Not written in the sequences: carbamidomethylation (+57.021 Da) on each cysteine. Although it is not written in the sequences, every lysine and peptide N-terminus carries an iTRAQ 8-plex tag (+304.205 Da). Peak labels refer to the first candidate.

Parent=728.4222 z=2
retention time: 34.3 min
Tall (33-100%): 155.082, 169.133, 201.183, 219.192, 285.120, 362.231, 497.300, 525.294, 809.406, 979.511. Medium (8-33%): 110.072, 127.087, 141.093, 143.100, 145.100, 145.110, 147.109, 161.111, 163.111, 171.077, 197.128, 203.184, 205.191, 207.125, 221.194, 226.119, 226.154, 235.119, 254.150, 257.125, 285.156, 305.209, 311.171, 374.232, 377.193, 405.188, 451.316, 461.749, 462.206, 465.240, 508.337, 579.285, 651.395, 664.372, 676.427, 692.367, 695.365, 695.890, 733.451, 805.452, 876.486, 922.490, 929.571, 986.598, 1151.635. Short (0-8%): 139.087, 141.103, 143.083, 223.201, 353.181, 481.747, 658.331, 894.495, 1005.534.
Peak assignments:
305.21  whole tag
374.23  y4-NH3^2+
451.32  y1
465.24  b1
579.29  b2
651.40  y3
664.37  a3
692.37  b3
805.45  b4
876.49  b5
1005.53  b6
Peptide call: CNLLAEK (90%)
Molecular formula: C49[13C]14H110N16[15N]2O18S
Theoretical neutral mass: 1454.8377 Da
Matched intensity: 12%
Observed mass: 1454.830 Da
Order not fixed by the main ion series: none

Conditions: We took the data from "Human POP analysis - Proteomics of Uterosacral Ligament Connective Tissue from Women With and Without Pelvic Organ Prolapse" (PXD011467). The sample is from Homo sapiens. Sample details: material: uterosacral ligament connective tissue. The proteins were cleaved with trypsin. The peptides were measured on Q Exactive.